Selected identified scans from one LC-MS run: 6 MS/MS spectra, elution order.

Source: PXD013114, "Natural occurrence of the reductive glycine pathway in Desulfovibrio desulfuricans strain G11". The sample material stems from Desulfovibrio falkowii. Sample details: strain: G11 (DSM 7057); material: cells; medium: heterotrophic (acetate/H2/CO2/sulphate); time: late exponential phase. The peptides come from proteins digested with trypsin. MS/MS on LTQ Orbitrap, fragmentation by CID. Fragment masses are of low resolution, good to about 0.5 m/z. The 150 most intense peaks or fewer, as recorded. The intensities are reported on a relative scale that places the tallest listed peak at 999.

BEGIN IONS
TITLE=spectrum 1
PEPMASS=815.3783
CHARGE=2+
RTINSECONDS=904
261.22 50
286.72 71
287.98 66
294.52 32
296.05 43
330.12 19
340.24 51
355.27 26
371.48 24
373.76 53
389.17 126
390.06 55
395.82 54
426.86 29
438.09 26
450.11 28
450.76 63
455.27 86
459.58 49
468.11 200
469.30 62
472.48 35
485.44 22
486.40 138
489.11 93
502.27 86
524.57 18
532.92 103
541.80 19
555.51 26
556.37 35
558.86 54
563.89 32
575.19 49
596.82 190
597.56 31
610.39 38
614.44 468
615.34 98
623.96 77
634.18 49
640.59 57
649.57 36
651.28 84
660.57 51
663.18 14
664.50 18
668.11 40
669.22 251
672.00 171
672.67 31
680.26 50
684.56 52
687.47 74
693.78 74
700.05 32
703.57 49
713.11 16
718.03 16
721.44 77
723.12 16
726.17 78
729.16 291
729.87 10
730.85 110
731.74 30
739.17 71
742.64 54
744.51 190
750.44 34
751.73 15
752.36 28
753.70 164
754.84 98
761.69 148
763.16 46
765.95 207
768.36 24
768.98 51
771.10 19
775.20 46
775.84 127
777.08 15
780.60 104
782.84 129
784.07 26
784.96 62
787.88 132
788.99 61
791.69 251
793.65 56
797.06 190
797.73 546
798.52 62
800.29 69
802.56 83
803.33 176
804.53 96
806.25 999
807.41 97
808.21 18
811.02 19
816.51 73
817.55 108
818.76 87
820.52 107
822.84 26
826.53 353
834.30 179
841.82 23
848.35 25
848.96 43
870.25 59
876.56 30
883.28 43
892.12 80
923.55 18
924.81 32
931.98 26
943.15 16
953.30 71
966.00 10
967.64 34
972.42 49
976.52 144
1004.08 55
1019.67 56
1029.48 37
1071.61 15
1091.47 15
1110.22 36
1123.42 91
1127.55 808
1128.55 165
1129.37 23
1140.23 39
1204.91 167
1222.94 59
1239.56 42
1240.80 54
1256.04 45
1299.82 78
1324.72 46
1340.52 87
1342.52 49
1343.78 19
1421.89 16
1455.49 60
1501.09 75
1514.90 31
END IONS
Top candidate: ATNSKGEDYC(+71.04)VTNR at M+1
Posterior probability: 99%
Modified residues: propionamide on C10; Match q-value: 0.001; Species: Desulfovibrio falkowii
Fragment ions: y4 489.11, y6 826.53, y9 1127.55, y11^2+ 672.00, y12^2+ 729.16, b5 502.27, b8 803.33, b11 1239.56, b12 1340.52, y11-18 1324.72, b10-17 1123.42, precursor-18^2+ 806.25, y9 iso1 1128.55

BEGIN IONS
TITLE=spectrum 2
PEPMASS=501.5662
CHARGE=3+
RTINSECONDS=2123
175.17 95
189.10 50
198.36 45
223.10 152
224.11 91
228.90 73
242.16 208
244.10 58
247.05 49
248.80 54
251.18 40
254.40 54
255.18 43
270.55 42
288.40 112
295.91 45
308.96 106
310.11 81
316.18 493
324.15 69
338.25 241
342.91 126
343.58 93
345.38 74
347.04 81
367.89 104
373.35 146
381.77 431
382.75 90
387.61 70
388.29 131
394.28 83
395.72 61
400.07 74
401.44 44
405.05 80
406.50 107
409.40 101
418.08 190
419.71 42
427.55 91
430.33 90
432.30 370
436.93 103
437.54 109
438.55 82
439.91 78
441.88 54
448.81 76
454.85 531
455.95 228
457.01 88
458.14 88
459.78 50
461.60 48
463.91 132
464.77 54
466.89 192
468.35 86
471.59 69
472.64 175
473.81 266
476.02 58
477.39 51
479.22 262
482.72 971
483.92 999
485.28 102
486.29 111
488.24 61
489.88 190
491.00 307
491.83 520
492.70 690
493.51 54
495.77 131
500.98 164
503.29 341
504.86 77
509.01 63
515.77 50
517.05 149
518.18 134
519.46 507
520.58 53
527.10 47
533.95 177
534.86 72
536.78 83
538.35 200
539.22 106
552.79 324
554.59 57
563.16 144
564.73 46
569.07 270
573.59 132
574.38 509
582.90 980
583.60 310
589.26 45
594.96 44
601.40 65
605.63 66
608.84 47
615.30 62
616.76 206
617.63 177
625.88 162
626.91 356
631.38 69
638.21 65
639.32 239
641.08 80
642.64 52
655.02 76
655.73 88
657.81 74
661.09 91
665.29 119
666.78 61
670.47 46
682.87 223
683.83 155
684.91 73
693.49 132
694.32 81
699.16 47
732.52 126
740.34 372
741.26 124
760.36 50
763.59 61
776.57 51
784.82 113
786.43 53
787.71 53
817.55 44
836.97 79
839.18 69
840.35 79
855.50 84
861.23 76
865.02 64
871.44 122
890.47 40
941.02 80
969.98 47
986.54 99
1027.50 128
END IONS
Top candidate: HLAGHDMTTAEYR at M+1
Posterior probability: 99%
Modified residues: none; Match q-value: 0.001; Species: Desulfovibrio falkowii
Fragment ions: y1 175.17, y2 338.25, y4 538.35, y5 639.32, y6 740.34, y7 871.44, y8 986.54, y12^2+ 682.87, b2 251.18, b6 631.38, b6^2+ 316.18, b7^2+ 381.77, b8^2+ 432.30, b9^2+ 482.72, b11^2+ 582.90, a2 223.10, y6 iso1 741.26

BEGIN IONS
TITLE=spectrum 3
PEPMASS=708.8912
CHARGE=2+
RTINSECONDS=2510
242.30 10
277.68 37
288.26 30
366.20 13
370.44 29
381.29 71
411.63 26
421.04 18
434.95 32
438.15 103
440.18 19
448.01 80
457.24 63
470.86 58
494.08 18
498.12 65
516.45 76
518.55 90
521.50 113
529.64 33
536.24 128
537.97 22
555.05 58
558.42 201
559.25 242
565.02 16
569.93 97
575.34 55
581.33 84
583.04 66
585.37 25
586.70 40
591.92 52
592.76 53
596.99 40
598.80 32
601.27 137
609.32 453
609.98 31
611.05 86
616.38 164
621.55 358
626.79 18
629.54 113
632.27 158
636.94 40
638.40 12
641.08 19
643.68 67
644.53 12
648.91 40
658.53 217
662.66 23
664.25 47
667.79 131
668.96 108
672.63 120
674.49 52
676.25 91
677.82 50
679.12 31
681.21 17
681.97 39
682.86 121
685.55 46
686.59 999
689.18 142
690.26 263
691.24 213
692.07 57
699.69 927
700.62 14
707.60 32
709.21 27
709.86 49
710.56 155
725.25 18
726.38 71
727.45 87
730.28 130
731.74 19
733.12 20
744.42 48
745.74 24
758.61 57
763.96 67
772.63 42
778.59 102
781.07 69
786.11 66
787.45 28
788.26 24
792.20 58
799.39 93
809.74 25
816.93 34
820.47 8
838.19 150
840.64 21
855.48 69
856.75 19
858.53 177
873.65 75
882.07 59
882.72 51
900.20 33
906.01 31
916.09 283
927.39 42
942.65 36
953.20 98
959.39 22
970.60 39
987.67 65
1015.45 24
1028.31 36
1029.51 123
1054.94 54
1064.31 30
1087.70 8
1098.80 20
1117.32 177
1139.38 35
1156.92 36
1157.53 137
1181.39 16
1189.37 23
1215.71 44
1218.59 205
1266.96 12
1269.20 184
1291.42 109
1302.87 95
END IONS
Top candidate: TPTEEQTLKQLK at M+1
Posterior probability: 99%
Modified residues: none; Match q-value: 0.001; Species: Desulfovibrio falkowii
Fragment ions: y4 516.45, y5 629.54, y6 730.28, y7 858.53, y8 987.67, y10^2+ 609.32, b5 558.42, b6 686.59, b7 787.45, y8-17 970.60, precursor-18^2+ 699.69

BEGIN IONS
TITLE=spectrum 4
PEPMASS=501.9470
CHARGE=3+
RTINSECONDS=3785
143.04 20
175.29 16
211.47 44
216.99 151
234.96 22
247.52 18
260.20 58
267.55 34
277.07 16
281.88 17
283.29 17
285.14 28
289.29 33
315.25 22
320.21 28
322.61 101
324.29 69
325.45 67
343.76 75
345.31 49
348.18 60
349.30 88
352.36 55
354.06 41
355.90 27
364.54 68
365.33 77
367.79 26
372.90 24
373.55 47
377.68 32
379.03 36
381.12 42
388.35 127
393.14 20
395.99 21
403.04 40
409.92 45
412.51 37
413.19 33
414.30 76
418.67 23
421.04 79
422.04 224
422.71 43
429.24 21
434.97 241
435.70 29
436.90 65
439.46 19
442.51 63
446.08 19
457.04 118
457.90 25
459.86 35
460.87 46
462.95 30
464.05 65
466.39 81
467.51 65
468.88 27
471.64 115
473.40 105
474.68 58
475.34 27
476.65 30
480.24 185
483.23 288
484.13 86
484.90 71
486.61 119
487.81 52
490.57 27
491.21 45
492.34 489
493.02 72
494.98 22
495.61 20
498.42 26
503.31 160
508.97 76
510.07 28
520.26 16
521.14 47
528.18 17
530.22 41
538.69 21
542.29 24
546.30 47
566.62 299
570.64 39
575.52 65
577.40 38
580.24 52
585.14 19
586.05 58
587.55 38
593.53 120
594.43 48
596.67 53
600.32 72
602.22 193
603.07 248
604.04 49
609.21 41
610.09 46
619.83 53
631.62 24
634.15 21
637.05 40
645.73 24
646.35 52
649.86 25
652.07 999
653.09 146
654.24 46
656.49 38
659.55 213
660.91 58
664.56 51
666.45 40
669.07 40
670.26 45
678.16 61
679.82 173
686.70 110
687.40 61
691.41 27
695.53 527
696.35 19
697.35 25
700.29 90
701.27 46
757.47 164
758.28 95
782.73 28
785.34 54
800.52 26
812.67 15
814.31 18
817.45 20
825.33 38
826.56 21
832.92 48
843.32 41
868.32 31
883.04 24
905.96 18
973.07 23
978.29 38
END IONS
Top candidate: ISVGC(+71.04)KSPLTEGIK at M+1
Posterior probability: 99%
Modified residues: propionamide on C5; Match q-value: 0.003; Species: Desulfovibrio falkowii
Fragment ions: y2 260.20, y7 757.47, y9^2+ 486.61, y11^2+ 602.22, y12^2+ 652.07, y12^3+ 434.97, y13^2+ 695.53, b6 659.55, y11-18^2+ or b11^2+ 593.53, y7 iso1 758.28

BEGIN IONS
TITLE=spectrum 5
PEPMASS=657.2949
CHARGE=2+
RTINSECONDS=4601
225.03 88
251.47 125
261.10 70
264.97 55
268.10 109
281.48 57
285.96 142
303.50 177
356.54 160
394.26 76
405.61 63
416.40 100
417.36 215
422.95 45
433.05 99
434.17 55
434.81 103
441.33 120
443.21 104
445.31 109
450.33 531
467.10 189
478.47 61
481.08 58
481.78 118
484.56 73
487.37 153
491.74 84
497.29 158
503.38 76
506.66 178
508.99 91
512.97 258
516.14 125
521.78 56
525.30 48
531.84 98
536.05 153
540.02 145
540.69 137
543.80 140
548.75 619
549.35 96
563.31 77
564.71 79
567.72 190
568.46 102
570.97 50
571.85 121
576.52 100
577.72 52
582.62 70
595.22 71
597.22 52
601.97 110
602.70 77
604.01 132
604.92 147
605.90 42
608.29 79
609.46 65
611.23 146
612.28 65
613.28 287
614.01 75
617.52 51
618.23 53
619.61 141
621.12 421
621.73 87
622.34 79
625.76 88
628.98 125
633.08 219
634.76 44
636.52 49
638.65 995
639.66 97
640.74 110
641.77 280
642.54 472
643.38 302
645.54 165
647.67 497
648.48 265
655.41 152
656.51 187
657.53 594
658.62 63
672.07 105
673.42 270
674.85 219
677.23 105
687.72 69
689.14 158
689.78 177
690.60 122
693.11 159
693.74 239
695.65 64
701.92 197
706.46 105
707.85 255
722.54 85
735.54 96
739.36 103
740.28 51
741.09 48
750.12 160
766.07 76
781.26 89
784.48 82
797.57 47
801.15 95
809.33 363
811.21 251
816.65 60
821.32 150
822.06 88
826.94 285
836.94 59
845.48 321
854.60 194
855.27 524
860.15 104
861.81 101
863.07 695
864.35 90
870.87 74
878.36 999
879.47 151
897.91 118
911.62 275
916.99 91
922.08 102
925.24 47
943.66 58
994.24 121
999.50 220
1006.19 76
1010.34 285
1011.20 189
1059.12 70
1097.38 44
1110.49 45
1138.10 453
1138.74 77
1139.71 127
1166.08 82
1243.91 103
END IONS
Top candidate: DTSMGEEIFQR at M+1
Posterior probability: 99%
Modified residues: none; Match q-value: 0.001; Species: Desulfovibrio falkowii
Fragment ions: y3 450.33, y4 563.31, y6 821.32, y7 878.36, y9^2+ 548.75, b6 621.12, b7 750.12, b8 863.07, b9 1010.34, precursor-18^2+ 647.67, y7 iso1 879.47, b9 iso1 1011.20

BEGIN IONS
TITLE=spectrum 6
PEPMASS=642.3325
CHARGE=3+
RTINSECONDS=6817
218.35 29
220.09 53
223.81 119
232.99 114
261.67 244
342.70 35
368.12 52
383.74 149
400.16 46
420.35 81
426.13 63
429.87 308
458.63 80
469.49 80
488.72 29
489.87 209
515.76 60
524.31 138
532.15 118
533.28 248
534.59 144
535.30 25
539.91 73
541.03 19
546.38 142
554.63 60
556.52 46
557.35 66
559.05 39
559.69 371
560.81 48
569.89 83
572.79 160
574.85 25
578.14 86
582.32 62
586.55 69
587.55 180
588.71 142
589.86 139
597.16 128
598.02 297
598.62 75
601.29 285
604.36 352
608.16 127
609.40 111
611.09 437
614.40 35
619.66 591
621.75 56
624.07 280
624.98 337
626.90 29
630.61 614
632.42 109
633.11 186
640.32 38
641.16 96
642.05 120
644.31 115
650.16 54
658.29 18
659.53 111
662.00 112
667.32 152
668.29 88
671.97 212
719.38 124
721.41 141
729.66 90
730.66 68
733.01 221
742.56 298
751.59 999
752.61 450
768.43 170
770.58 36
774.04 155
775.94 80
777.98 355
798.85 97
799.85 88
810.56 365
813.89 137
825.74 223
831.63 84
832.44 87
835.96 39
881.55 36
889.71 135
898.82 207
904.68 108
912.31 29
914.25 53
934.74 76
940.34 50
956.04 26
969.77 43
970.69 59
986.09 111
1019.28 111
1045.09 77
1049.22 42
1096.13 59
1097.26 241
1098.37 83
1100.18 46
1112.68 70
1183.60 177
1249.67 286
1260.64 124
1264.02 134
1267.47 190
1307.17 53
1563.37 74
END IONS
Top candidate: FLKPGDAPEAFFAIDASK at M+1
Posterior probability: 99%
Modified residues: none; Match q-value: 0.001; Species: Desulfovibrio falkowii
Fragment ions: y4 420.35, y5 533.28, y6 604.36, y7 751.59, y9 969.77, y11^2+ 598.62, y15^2+ 768.43, y16^2+ 832.44, b6 658.29, b7 729.66, b11^2+ 587.55, b15^2+ 810.56, b17^2+ 889.71, y6-18 586.55, y8-17 881.55, y12-18^2+ 624.98, y7 iso1 752.61